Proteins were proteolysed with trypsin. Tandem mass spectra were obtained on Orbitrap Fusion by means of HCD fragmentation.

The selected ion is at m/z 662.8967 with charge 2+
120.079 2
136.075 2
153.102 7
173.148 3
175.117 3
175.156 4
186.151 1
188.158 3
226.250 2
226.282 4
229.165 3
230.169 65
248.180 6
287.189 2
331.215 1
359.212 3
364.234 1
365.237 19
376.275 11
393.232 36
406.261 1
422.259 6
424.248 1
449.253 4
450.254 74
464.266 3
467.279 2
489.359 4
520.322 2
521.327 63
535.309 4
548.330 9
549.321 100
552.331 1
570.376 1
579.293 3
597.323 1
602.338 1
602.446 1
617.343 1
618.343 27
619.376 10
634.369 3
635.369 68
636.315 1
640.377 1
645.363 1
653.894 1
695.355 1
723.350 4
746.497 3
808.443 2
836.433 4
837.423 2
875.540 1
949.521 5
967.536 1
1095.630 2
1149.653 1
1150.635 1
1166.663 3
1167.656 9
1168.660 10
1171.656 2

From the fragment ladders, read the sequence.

The uncharged mass of the precursor at m/z 662.8967 (2+) is 1323.779 Da.

The y-ion series, read from the C-terminus, with a start of 19.018 (water plus a proton):
y1 376.275: +357.257 = K(+229.16)
y2 489.359: +113.084 = L/I
y3 602.446: +113.087 = L/I
y5 746.497: +144.051 = tentatively G + S, order unknown
y6 875.540: +129.043 = E
From the last y ion to the intact peptide (MH+): 449.25 = tentatively G + Y, after taking off the terminal +229.16, order unknown

b series, reading in from the N-terminus, initial value a proton (1.007):
b1 287.189: +286.182 = G with the terminal +229.16
b2 450.254: +163.065 = Y
b3 579.293: +129.039 = E
b4 636.315: +57.022 = G
b5 723.350: +87.035 = S
b6 836.433: +113.083 = L/I
b7 949.521: +113.088 = L/I
From the last b ion to the whole peptide (MH+, less water): 357.25 = K(+229.16)

The peptide matched here is (tmt)-GYEGSLIK(tmt); its mass is calculated as 1323.780 Da. Caveat: nothing in these steps tells L from I.

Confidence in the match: 0.99
Labelled peaks:
ion	m/z
y1	376.275
y2	489.359
y3	602.446
y5	746.497
y6	875.540
b1	287.189
b2	450.254
b3	579.293
b4	636.315
b5	723.350
b6	836.433
b7	949.521
y5-NH3²⁺	365.237
a2	422.259
a5	695.355
a6	808.443
precursor-H2O²⁺	653.894
Imm-Y	136.075
whole tag	230.169